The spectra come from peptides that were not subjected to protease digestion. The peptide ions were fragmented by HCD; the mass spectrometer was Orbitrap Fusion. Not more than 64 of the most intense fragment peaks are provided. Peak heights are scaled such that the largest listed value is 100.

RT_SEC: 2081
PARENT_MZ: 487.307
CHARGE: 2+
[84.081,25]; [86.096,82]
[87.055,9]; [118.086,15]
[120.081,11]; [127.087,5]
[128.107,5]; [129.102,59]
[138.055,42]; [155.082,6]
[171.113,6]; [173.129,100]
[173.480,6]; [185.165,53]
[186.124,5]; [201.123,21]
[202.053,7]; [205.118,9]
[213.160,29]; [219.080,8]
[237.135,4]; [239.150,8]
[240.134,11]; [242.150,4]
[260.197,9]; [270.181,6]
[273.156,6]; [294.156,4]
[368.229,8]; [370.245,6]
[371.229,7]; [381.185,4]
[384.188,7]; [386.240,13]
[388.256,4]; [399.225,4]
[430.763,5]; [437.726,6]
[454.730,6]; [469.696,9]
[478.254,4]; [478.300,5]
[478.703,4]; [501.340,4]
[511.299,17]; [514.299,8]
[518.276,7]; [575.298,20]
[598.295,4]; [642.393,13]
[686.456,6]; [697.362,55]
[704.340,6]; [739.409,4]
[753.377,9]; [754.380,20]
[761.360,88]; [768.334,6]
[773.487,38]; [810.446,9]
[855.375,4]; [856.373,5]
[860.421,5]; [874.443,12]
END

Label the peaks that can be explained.
260.197 -> y2 +KL, 388.256 -> y3 +Q, 501.340 -> y4 +I, 686.456 -> y6 +GK, 773.487 -> y7 +S, 201.123 -> b2 +SL, 370.245 -> y3-H2O, 371.229 -> y3-NH3, 173.129 -> a2, 478.300 -> p-H2O 2+, 273.156 -> int(SGK), 386.240 -> int(LSGK), 84.081 -> K-NH3 immonium, 86.096 -> L/I immonium

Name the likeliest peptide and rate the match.
SLSGKIQKL (prob. 0.98)

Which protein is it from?
Alpha-1,3-mannosyl-glycoprotein 4-beta-N-acetylglucosaminyltransferase A (MGAT4A, Q9UM21), residues 367 to 375.

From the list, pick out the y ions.
y2, y3, y4, y6 and y7.